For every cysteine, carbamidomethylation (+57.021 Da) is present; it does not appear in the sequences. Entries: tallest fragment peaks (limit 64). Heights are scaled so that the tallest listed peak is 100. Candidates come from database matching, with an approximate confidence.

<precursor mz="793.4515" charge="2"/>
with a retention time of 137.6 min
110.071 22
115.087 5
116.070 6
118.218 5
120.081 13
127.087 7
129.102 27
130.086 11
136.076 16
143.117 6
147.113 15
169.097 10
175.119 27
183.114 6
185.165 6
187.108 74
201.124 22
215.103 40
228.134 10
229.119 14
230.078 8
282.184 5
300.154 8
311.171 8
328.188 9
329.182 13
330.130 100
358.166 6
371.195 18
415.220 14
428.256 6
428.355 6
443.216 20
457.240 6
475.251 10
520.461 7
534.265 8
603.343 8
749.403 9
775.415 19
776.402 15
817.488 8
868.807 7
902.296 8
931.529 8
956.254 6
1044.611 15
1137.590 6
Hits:
- DVDLVLNTIKDNVK	very high
Monoisotopic mass: 1584.8723 Da | Precursor error: +10.2 ppm | Explained intensity: 62% | Order taken from the database: D1-V2, T8-I9, D11-V13
Peaks accounted for: 129.102 [y1-H2O], 130.086 [y1-NH3], 147.113 [y1], 187.108 [a2], 201.124 [int. DL-CO], 215.103 [b2], 228.134 [int. LN], 229.119 [int. DL], 230.078 [int. DN], 311.171 [int. LNT-H2O], 328.188 [int. VDL], 329.182 [int. LNT], 330.130 [b3], 415.220 [a4], 443.216 [b4], 457.240 [y4-H2O], 475.251 [y4], 603.343 [y5], 817.488 [y7], 931.529 [y8], 1044.611 [y9]

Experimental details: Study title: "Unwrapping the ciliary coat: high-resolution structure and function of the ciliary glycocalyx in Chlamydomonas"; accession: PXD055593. Species sampled: Chlamydomonas reinhardtii. The peptides come from proteins digested with trypsin. Instrument: Q Exactive HF (fragmentation by HCD).